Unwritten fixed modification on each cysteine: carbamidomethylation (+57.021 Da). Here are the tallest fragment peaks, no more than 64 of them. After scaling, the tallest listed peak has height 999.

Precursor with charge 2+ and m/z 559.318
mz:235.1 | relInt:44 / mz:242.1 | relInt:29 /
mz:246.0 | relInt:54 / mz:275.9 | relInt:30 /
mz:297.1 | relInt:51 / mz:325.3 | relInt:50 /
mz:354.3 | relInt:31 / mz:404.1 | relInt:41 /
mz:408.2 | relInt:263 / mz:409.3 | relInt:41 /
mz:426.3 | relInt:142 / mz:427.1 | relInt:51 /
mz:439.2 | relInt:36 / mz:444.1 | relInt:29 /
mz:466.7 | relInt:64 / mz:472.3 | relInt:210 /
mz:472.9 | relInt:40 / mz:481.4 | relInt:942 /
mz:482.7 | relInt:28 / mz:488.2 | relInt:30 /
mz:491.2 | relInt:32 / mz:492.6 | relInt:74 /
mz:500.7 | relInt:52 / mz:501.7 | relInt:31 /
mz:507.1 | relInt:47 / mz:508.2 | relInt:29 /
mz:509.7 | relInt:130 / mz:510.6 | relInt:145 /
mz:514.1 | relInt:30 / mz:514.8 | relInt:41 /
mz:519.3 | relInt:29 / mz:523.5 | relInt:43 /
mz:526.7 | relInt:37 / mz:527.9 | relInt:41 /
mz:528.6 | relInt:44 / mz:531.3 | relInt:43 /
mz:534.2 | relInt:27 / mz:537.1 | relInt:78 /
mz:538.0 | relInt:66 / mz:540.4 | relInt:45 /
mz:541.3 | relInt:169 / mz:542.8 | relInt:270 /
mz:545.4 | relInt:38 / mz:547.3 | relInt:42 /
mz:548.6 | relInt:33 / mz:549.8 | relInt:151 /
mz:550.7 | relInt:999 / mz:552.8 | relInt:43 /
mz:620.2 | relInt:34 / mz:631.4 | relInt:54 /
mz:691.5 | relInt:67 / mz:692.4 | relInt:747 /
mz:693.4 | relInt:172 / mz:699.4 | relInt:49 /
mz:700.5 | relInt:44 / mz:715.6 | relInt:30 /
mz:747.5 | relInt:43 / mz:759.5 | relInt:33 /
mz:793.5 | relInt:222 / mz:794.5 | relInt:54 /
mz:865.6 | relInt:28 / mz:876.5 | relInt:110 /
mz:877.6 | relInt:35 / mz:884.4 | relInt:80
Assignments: 692.4 [y7] | 793.5 [y8] | 481.4 [y10++] | 509.7 [y11++] | 325.3 [b4] | 426.3 [b5] | 523.5 [b6] | 472.3 [y10-H2O++] | 408.2 [b5-H2O] | 550.7 [precursor-H2O++] | 409.3 [b5-H2O isotope] | 427.1 [b5 isotope] | 693.4 [y7 isotope] | 794.5 [y8 isotope]
Sequence: VGPATPSAQVGK[Label:13C(6)]
P(correct): 98%
Other contenders: n/a
Mods: a heavy SILAC label on K12
Bond coverage: 5 of 11
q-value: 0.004
Taxon: Homo sapiens
Observed mass: 1116.621 Da
Stretches of unproven order: P3-A4, S7-K12

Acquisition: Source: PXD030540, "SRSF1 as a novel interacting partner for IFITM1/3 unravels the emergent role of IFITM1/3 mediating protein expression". Organism of origin: Homo sapiens. The study looks for protein interaction partners of IFITM1 in SiHa cervical cancer cells, to explain how IFITM1/3 support interferon gamma induced synthesis of proteins such as HLA-B. SBP-tagged IFITM1 or empty SBP vector was expressed in SILAC light or heavy labelled cells, and streptavidin pull-downs at 24 h and 48 h after transfection were mixed and analysed by LC-MS/MS. Sample conditions: strain: SiHa; material: cell lysate streptavidin pull-down eluate; time: 24 h after transfection; extract: streptavidin affinity purification; silac mix: SBP-IFITM1 pull-down vs SBP-empty vector pull-down. The protein sample was treated with trypsin for digestion. Mass spectrometer: LTQ Orbitrap Elite. Fragmentation method: CID. Expect fragment mass errors of up to 0.5 m/z.